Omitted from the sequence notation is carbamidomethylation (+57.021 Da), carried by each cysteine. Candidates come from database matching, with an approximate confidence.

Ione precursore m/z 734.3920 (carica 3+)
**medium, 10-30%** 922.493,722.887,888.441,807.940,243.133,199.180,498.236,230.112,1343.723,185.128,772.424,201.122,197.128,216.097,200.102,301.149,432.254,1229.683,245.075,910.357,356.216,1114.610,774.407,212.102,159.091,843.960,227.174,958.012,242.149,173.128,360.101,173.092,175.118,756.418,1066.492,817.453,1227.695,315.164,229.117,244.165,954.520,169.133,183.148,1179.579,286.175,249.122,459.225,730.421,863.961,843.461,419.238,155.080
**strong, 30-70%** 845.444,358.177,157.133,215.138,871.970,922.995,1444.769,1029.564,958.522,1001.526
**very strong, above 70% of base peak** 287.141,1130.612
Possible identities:
1. (ac)-MLATGAAVTNVTALAQVDREK: near certain, 99%
Elemental formula: C93H161N27O32S
Error: +0.9 ppm
Bonds covered: 15 of 20
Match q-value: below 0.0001
Source protein: CCR4-NOT transcription complex subunit 9 (CNOT9, A0A671U6L6)
Location: 1-21
Observed mass: 2200.154 Da
Residues whose order the peaks leave open: M1-L2, Q16-D18, R19-K21
Peak assignments:
* 287.141 = b2
* 1130.612 = y10
* 845.444 = y7
* 358.177 = b3
* 157.133 = int. LA-CO
* 871.970 = y17++
* 922.995 = y18++ isotope
* 1444.769 = y13
* 1029.564 = y9
* 958.522 = y8
* 922.493 = y18++
* 722.887 = y13++
* 807.940 = y15++
* 498.236 = b5-H2O
* 230.112 = int. ATG
* 1343.723 = y12
* 185.128 = int. LA
* 772.424 = y14++
* 201.122 = int. VT
* 216.097 = int. TN
* 200.102 = int. AQ
* 301.149 = int. ATGA
* 432.254 = y3
* 1229.683 = y11
* 774.407 = y6
* 212.102 = int. ATG-H2O
* 843.960 = y16++ isotope
* 958.012 = y19++
* 242.149 = int. AAV
* 173.128 = int. VT-CO
* 173.092 = int. AT
* 315.164 = y5-NH3++
* 286.175 = int. LAT
* 459.225 = b4
* 843.461 = y16++
* 155.080 = int. AT-H2O

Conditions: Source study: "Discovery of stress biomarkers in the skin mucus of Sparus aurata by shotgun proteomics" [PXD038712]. The sample was obtained from Sparus aurata. The sample: material: skin mucus; treatment: hypoxia. Peptides were produced with trypsin as the protease. Measured on Q Exactive.